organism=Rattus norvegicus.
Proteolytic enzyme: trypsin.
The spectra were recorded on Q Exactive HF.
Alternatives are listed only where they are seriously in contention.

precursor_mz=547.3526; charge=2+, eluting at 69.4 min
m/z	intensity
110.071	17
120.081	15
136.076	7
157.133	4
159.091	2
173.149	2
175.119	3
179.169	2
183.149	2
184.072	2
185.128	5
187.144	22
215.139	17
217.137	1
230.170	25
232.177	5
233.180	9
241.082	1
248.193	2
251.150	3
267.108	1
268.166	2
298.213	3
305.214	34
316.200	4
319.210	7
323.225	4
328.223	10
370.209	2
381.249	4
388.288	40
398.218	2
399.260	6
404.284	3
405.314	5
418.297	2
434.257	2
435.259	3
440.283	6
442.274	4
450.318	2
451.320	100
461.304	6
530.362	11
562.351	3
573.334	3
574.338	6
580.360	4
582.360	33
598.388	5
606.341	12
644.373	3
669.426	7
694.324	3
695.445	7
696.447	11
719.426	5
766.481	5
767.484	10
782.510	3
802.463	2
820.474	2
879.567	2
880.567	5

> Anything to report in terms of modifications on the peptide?
Yes, it is modified: a TMTpro tag on K7.

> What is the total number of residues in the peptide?
Residue count: 7.

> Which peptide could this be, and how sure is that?
TILALMK(+304.21)
ID confidence: 95%

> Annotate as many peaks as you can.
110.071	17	unassigned
120.081	15	unassigned
136.076	7	unassigned
157.133	4	unassigned
159.091	2	unassigned
173.149	2	unassigned
175.119	3	unassigned
179.169	2	unassigned
183.149	2	unassigned
184.072	2	unassigned
185.128	5	unassigned
187.144	22	a2
215.139	17	b2
217.137	1	unassigned
230.170	25	unassigned
232.177	5	unassigned
233.180	9	unassigned
241.082	1	unassigned
248.193	2	unassigned
251.150	3	unassigned
267.108	1	unassigned
268.166	2	unassigned
298.213	3	internal ILA
305.214	34	tag ion
316.200	4	unassigned
319.210	7	unassigned
323.225	4	unassigned
328.223	10	b3
370.209	2	unassigned
381.249	4	b4-18
388.288	40	unassigned
398.218	2	unassigned
399.260	6	b4
404.284	3	unassigned
405.314	5	unassigned
418.297	2	unassigned
434.257	2	unassigned
435.259	3	unassigned
440.283	6	y5^2+
442.274	4	unassigned
450.318	2	unassigned
451.320	100	y1
461.304	6	unassigned
530.362	11	unassigned
562.351	3	unassigned
573.334	3	unassigned
574.338	6	unassigned
580.360	4	unassigned
582.360	33	y2
598.388	5	unassigned
606.341	12	unassigned
644.373	3	unassigned
669.426	7	unassigned
694.324	3	unassigned
695.445	7	y3
696.447	11	unassigned
719.426	5	unassigned
766.481	5	y4
767.484	10	unassigned
782.510	3	unassigned
802.463	2	unassigned
820.474	2	unassigned
879.567	2	y5
880.567	5	unassigned

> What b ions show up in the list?
b2, b3 and b4.